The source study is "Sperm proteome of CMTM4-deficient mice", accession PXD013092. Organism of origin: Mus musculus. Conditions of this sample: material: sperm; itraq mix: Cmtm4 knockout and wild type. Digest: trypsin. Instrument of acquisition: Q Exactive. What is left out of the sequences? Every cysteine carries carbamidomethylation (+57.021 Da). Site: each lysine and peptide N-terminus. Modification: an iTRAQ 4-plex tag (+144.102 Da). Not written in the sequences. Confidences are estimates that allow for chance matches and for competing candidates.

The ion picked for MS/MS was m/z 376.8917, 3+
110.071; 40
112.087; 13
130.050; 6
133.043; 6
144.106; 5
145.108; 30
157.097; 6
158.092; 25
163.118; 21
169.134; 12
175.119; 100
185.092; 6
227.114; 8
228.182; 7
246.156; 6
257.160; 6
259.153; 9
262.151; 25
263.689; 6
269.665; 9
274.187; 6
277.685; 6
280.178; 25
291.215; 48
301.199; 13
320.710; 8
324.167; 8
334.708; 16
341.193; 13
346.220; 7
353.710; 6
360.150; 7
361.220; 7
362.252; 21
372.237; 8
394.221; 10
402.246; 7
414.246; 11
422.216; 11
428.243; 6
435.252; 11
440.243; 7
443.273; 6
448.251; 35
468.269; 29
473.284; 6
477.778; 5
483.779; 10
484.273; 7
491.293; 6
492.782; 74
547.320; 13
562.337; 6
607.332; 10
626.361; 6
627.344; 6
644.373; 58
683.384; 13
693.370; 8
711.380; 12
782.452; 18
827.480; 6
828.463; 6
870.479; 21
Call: PSRPVSSVR
P(correct): 0.99
Elemental formula: C45[13C]3H85N16[15N]O14; Intensity explained: 42%; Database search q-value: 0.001; Taxon: Mus musculus; Observed mass: 1127.653 Da
Ions assigned:
110.071; 40 "unknown"
112.087; 13 "Imm-R-NH3"
130.050; 6 "unknown"
133.043; 6 "unknown"
144.106; 5 "unknown"
145.108; 30 "cleaved tag"
157.097; 6 "unknown"
158.092; 25 "y1-NH3"
163.118; 21 "unknown"
169.134; 12 "unknown"
175.119; 100 "y1"
185.092; 6 "unknown"
227.114; 8 "unknown"
228.182; 7 "unknown"
246.156; 6 "unknown"
257.160; 6 "y2-NH3"
259.153; 9 "unknown"
262.151; 25 "unknown"
263.689; 6 "unknown"
269.665; 9 "unknown"
274.187; 6 "y2"
277.685; 6 "unknown"
280.178; 25 "unknown"
291.215; 48 "unknown"
301.199; 13 "a2"
320.710; 8 "unknown"
324.167; 8 "unknown"
334.708; 16 "unknown"
341.193; 13 "SRP internal"
346.220; 7 "unknown"
353.710; 6 "unknown"
360.150; 7 "unknown"
361.220; 7 "y3"
362.252; 21 "unknown"
372.237; 8 "unknown"
394.221; 10 "unknown"
402.246; 7 "unknown"
414.246; 11 "unknown"
422.216; 11 "unknown"
428.243; 6 "b7^2"
435.252; 11 "y8-H2O^2"
440.243; 7 "unknown"
443.273; 6 "unknown"
448.251; 35 "y4"
468.269; 29 "b3-NH3"
473.284; 6 "unknown"
477.778; 5 "b8^2"
483.779; 10 "unknown"
484.273; 7 "unknown"
491.293; 6 "unknown"
492.782; 74 "unknown"
547.320; 13 "y5"
562.337; 6 "unknown"
607.332; 10 "unknown"
626.361; 6 "y6-H2O"
627.344; 6 "y6-NH3"
644.373; 58 "y6"
683.384; 13 "unknown"
693.370; 8 "unknown"
711.380; 12 "unknown"
782.452; 18 "unknown"
827.480; 6 "unknown"
828.463; 6 "unknown"
870.479; 21 "y8-NH3"